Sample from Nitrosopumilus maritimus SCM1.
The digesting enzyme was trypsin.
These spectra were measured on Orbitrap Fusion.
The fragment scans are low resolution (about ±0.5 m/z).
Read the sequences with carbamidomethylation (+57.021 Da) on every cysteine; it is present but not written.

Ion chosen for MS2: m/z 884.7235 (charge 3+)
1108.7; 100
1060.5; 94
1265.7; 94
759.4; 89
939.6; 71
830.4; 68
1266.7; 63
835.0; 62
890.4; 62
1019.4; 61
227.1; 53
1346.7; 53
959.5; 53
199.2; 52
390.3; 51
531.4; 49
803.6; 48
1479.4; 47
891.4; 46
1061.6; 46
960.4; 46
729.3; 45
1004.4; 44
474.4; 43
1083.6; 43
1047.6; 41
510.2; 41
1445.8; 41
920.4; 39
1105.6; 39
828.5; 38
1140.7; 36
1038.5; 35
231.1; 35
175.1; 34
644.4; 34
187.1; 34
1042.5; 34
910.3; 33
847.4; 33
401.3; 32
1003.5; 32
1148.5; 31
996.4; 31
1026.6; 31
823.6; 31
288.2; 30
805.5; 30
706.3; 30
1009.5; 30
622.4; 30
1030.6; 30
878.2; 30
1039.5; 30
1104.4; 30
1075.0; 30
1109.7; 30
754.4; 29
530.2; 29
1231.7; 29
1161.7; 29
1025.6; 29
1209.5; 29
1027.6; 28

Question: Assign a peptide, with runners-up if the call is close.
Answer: HMEETMMEESEDLTEADLGSVLR 99%

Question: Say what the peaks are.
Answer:
* 1060.5 = y10
* 759.4 = y7
* 830.4 = y8
* 890.4 = b7
* 1019.4 = b8
* 959.5 = y9
* 531.4 = y5
* 1479.4 = b12
* 474.4 = y4
* 510.2 = b8²⁺
* 175.1 = y1
* 644.4 = y6
* 847.4 = b14²⁺
* 1148.5 = b9
* 288.2 = y2

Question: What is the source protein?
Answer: DUF7482 domain-containing protein (Nmar_0730, A9A4D7), residues 94 to 116.

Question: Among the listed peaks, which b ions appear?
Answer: b7, b8, b9, b12 and b14.

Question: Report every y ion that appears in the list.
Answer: y1, y2, y4, y5, y6, y7, y8, y9 and y10.